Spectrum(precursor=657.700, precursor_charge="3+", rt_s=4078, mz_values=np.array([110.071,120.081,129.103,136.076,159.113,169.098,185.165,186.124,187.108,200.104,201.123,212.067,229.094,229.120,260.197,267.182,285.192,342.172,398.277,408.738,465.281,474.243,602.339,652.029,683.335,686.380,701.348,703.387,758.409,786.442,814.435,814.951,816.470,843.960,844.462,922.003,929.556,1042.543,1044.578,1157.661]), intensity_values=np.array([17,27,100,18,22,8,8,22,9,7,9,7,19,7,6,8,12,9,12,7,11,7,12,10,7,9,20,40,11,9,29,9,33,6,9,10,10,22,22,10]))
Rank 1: KGVDEATIIDILTKRNNA (prob. 0.99)
Mods: none; Explained intensity: 59%; Protein: Annexin A1 (ANXA1, P04083); Observed mass: 1970.078 Da; Residues the ladder does not order: E5-T7, R15-A18
Peak identities: 169.098 [b(2)-17], 186.124 [b(2)], 201.123 [internal ID-28], 229.094 [internal NN], 229.120 [internal ID], 267.182 [b(3)-18], 285.192 [b(3)], 342.172 [b(7)-18^2], 408.738 [y(7)^2], 465.281 [y(8)^2], 474.243 [y(4)], 602.339 [y(5)], 652.029 [p-17^3], 683.335 [b(7)-18], 701.348 [b(7)], 703.387 [y(6)], 786.442 [y(14)^2], 814.435 [b(8)], 816.470 [y(7)], 843.960 [y(15)^2], 844.462 [y(15)^2 iso1], 922.003 [y(17)^2], 929.556 [y(8)], 1042.543 [b(10)], 1044.578 [y(9)], 1157.661 [y(10)]

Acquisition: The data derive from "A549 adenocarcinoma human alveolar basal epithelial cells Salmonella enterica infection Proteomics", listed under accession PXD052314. The study covers Escherichia coli and Homo sapiens. The sample: strain: A549; material: cells. Enzyme: none (no digestion step). Fragmentation by HCD; spectra measured on Orbitrap Exploris 480.